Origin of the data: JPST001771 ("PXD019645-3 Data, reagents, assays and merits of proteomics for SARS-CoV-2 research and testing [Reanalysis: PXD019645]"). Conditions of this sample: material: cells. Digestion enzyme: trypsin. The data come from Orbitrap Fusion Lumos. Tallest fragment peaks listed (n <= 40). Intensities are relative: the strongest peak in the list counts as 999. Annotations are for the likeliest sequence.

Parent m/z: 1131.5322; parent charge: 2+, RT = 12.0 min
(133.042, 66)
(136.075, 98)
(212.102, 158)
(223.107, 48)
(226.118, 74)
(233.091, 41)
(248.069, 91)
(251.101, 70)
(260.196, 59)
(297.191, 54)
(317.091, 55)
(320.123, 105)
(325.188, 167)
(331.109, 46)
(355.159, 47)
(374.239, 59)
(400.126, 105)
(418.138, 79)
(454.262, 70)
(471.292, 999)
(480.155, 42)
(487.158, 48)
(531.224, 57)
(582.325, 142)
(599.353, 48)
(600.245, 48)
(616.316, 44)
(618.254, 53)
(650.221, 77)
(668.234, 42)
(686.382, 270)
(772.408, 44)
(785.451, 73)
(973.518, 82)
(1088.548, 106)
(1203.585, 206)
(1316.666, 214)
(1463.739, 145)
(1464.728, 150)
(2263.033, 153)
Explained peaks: Imm-C(cam) = 133.042, Imm-Y = 136.075, internal PN = 212.102, a(2) = 223.107, internal QP = 226.118, b(2)-H2O = 233.091, internal SC[Carbamidomethyl] = 248.069, b(2) = 251.101, y(2) = 260.196, b(3)-H2O = 320.123, internal PNL = 325.188, y(3) = 374.239, y(4)-NH3 = 454.262, y(4) = 471.292, b(4)-H2O = 480.155, y(5)-NH3 = 582.325, y(5) = 599.353, b(6)-H2O = 668.234, y(6) = 686.382, y(7) = 785.451, y(9) = 973.518, y(10) = 1088.548, y(11) = 1203.585, y(12) = 1316.666, y(13) = 1463.739
Leading candidate: YSSC[Carbamidomethyl]STIFLDDSTVSQPNLK
Chance of being right: 0.99
Elemental formula: C97H152N24O36S
Bonds covered: 12 of 19
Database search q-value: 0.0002
Precursor neutral mass: 2261.050 Da
Residues the ladder does not order: Y1-S2, S3-I7, S12-T13, L19-K20